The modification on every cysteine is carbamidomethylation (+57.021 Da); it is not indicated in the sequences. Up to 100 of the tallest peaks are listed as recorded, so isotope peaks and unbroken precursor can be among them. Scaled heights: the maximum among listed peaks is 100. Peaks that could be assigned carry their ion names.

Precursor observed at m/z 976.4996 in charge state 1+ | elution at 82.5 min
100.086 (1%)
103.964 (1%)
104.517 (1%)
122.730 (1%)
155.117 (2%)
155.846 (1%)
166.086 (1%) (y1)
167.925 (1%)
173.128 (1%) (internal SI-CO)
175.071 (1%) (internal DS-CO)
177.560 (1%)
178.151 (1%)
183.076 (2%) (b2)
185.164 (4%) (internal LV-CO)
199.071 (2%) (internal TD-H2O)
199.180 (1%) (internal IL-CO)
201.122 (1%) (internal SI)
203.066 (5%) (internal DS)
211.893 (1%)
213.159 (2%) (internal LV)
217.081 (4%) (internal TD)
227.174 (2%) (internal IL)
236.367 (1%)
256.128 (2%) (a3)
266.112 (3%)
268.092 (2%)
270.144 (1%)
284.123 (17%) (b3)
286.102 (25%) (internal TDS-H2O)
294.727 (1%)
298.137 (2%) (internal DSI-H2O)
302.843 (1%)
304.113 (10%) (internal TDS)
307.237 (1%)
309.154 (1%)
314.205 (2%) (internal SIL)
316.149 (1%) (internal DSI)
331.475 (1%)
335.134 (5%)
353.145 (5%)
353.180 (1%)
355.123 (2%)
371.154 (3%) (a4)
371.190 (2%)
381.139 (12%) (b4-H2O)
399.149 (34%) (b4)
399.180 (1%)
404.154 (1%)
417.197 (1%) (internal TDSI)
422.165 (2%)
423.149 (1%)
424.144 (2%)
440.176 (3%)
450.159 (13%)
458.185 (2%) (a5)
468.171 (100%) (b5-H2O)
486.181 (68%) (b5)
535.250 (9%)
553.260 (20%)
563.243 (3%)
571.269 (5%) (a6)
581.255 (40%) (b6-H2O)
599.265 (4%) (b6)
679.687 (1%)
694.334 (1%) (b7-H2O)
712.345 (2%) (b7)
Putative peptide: [Gln->pyro-Glu]-QATDSILVF (very strong, 99%)
PTMs: cyclisation to pyroglutamate on the N-terminus | Calculated monoisotopic mass: 975.4913 Da | Mass error: +1.0 ppm | From protein: FK506-binding protein 15 (FKBP15, Q5T1M5) | Location: 274-282 | Neutral mass: 975.492 Da | Stretches of unproven order: Q1-A2

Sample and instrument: Sample conditions: organism: Homo sapiens infected with Mycobacterium bovis BCG; strain: THP-1; material: macrophage-like cells (PMA-differentiated); treatment: infection with BCG-GFP; extract: HLA class I-bound peptides (W6/32 immunoprecipitation); fraction: pooled odd HPLC fractions. Protease digestion: not performed. The measurements were made on Orbitrap Fusion Lumos.